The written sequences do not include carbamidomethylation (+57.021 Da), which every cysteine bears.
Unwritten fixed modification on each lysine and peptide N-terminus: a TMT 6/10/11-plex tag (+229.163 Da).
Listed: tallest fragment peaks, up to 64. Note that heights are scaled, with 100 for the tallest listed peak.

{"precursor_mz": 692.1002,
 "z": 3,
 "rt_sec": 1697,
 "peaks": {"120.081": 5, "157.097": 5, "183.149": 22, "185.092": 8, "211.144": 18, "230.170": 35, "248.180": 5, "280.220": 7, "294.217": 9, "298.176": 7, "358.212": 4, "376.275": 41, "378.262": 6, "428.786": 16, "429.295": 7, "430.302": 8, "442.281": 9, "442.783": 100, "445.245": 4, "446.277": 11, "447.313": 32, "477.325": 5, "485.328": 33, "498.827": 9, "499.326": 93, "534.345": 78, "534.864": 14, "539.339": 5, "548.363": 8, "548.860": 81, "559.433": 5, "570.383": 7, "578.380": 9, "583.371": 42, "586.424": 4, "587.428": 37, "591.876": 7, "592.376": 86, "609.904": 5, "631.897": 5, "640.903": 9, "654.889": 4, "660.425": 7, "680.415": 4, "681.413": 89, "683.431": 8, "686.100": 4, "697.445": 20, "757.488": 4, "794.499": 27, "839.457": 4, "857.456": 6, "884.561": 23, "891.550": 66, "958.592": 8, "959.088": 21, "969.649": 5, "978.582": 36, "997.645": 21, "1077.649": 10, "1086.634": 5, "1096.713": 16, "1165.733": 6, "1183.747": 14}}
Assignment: KPAEIVSPLFSAK
Confidence in the match: 99%
Lower-ranked matches: nothing close
Calculated monoisotopic mass: 2073.2806 Da; Precursor mass error: -0.9 ppm; Matched intensity: 83%; Cleavages seen: 11 of 12; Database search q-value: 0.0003; Residues whose order the peaks leave open: P2-A3
Identified fragments: 120.08 is imm F | 157.10 is internal SP-28 | 183.15 is internal PL-28 | 185.09 is internal SP | 211.14 is internal PL | 230.17 is cleaved tag | 294.22 is b1^2 | 298.18 is internal SPL | 358.21 is internal PLF | 376.28 is y1 | 378.26 is b3^2 | 442.78 is b4^2 | 445.25 is internal SPLF | 446.28 is y6^2 | 447.31 is y2 | 499.33 is b5^2 | 534.35 is y3 | 548.86 is b6^2 | 559.43 is a1 | 583.37 is b7-18^2 | 587.43 is b1 | 592.38 is b7^2 | 631.90 is b8-18^2 | 640.90 is b8^2 | 681.41 is y4 | 686.10 is precursor-18^3 | 697.45 is b9^2 | 794.50 is y5 | 884.56 is b4 | 891.55 is y6 | 969.65 is a5 | 978.58 is y7 | 997.65 is b5 | 1077.65 is y8 | 1096.71 is b6 | 1165.73 is b7-18 | 1183.75 is b7

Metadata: The sample was sourced from Arabidopsis thaliana. Quantitative proteomics of Arabidopsis thaliana seedlings comparing the gr1 mutant with wild type. Samples were TMT 6-plex labelled, pooled and fractionated by high pH reverse-phase HPLC, so each run is one fraction of the mixed sample. Conditions of this sample: material: seedling. Proteins were digested with trypsin. Recorded with HCD fragmentation (instrument: Q Exactive).